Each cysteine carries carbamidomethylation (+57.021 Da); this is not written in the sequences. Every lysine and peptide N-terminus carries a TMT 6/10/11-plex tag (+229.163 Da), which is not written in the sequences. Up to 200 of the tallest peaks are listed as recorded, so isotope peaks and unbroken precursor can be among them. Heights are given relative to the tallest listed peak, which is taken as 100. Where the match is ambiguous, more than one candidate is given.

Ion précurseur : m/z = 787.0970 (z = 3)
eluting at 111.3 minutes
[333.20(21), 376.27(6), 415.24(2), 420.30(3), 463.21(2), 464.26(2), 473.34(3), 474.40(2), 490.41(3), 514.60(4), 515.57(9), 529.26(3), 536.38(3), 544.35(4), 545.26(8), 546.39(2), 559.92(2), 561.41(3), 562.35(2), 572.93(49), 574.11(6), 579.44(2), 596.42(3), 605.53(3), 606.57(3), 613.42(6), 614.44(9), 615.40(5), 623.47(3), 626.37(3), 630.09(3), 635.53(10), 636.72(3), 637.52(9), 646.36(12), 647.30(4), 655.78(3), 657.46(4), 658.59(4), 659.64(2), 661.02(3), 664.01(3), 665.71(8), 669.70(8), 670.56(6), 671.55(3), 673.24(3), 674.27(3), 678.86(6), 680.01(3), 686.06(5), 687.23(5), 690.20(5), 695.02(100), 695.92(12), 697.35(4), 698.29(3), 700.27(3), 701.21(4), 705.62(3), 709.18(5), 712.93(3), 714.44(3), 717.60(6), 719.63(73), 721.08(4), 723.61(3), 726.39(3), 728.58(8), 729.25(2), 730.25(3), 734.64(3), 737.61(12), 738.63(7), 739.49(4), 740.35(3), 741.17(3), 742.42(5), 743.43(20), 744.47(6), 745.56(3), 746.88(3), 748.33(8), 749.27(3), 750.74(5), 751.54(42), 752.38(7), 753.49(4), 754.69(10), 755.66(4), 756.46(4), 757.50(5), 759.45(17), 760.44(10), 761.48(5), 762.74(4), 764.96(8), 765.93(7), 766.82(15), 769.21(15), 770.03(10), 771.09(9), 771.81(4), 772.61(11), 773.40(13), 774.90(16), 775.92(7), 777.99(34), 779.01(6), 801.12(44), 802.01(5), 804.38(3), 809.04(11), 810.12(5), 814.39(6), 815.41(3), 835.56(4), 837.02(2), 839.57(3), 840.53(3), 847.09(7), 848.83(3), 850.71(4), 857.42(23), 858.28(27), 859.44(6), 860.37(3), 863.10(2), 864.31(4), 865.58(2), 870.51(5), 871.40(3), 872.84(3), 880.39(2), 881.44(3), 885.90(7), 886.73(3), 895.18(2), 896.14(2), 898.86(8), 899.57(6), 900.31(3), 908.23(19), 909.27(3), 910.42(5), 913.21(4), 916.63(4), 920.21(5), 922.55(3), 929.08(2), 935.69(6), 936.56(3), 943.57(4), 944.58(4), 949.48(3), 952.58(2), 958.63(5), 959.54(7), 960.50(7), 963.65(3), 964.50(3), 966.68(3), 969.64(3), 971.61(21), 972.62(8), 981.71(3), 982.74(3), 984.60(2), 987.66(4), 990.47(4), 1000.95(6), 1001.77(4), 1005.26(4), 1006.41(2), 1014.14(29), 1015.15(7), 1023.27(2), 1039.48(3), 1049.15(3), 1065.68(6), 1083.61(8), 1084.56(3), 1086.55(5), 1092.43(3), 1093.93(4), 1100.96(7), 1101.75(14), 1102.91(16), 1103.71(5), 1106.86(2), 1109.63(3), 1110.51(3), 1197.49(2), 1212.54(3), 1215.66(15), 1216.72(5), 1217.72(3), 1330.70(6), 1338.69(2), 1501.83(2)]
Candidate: ELKAEDEDIVLTPDGTR - secure, 99%
Mods: only the fixed ones
Chemical formula: C96[13C]8H173N23[15N]2O36
Theoretical neutral mass: 2358.2684 Da
Bonds covered: 9 of 16
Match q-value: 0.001
Measured neutral mass: 2358.269 Da
Residues whose order the peaks leave open: E1-E5, P13-D14, G15-R17
Peak labels: 333.20 (y3); 515.57 (b5 2+); 545.26 (y5); 546.39 (y5 isotope); 572.93 (b6 2+); 637.52 (b7 2+); 646.36 (y6); 647.30 (y6 isotope); 695.02 (b8 2+); 751.54 (b9 2+); 759.45 (y7); 760.44 (y7 isotope); 801.12 (b10 2+); 857.42 (b11 2+); 908.23 (b12 2+); 971.61 (y9); 972.62 (y9 isotope); 1014.14 (b14 2+); 1215.66 (y11); 1216.72 (y11 isotope); 1330.70 (y12); 1501.83 (b9)

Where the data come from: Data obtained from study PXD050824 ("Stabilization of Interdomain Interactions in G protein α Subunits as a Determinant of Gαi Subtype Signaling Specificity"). The sample originates from Homo sapiens. Protease used: trypsin. Acquisition: CID on Orbitrap Fusion. Fragment masses are of low resolution, good to about 0.5 m/z.